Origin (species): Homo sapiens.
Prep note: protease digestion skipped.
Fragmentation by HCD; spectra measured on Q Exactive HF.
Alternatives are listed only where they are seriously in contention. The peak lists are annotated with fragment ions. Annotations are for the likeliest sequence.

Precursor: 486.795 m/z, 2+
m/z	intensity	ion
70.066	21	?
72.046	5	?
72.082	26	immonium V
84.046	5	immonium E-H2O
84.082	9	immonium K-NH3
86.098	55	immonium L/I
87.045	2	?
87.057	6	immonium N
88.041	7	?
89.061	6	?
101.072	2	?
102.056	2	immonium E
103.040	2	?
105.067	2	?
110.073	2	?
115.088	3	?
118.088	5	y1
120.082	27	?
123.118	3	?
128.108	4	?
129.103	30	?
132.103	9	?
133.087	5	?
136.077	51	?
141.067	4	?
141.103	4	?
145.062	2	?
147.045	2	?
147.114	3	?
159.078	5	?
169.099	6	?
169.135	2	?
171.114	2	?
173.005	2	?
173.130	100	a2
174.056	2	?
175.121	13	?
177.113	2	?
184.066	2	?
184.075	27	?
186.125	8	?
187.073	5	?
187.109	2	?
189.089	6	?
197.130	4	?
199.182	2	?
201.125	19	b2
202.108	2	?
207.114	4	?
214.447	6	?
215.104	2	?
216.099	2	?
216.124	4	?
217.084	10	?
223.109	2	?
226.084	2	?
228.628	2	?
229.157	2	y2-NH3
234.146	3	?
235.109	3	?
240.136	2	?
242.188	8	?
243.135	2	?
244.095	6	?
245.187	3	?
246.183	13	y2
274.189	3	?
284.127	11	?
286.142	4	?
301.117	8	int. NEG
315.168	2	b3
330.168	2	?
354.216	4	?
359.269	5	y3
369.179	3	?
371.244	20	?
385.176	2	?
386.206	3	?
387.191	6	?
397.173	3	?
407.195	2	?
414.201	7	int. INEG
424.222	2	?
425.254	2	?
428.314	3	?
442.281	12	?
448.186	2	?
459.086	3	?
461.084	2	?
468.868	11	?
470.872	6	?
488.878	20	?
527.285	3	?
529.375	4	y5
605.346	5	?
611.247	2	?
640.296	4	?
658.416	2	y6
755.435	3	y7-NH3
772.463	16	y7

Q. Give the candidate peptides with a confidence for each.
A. SINEGLLKV
Conf.: confident, 99%